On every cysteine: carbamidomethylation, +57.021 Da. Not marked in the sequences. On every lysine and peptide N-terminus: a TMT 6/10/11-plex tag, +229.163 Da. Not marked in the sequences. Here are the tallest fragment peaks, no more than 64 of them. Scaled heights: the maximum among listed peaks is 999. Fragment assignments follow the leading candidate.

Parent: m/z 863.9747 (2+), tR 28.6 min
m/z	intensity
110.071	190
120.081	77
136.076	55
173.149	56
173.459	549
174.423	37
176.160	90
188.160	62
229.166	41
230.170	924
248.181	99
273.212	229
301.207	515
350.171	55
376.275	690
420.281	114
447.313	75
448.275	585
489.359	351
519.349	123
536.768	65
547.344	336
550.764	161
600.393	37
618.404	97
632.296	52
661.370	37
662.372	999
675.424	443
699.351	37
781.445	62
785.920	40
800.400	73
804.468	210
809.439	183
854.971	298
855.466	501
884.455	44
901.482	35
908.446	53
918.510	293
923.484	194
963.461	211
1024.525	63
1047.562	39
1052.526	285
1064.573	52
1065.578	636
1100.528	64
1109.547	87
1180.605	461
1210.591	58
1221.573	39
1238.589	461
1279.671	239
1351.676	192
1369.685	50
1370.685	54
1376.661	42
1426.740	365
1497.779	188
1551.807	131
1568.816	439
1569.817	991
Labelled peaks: {"376.275": "y1+ +K", "489.359": "y2+ +I", "618.404": "y3+ +E", "675.424": "y4+ +G", "804.468": "y5+ +E", "918.510": "y6+ +N", "1065.578": "y7+ +F", "1180.605": "y8+ +D", "1279.671": "y9+ +V", "1426.740": "y10+ +F", "301.207": "b1+ +A", "448.275": "b2+ +F", "547.344": "b3+ +V", "662.372": "b4+ +D", "809.439": "b5+ +F", "923.484": "b6+ +N", "1052.526": "b7+ +E", "1109.547": "b8+ +G", "1238.589": "b9+ +E", "1351.676": "b10+ +I", "600.393": "y3-H2O+", "901.482": "y6-NH3+", "1047.562": "y7-H2O+", "1221.573": "b9-NH3+", "273.212": "a1+", "420.281": "a2+", "519.349": "a3+", "781.445": "a5+", "1024.525": "a7+", "1210.591": "a9+", "854.971": "prec-H2O++", "855.466": "prec-NH3++", "120.081": "Imm-F", "230.170": "whole tag"}
Putative peptide: AFVDFNEGEIK, probability 0.99
Modified residues: only the fixed ones | Chemical formula: C74[13C]8H125N15[15N]2O23 | Calculated mass: 1725.9343 Da | Protein: Inositol polyphosphate 5-phosphatase OCRL (OCRL, Q01968) | Location: 462-472

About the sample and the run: The sample was sourced from Homo sapiens. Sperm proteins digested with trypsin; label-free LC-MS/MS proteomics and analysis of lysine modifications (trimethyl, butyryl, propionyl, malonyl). The sample: material: sperm from semen; clinical group: normal. The peptides result from digestion with trypsin. Peptides were fragmented with HCD and the spectra were recorded on Orbitrap Fusion.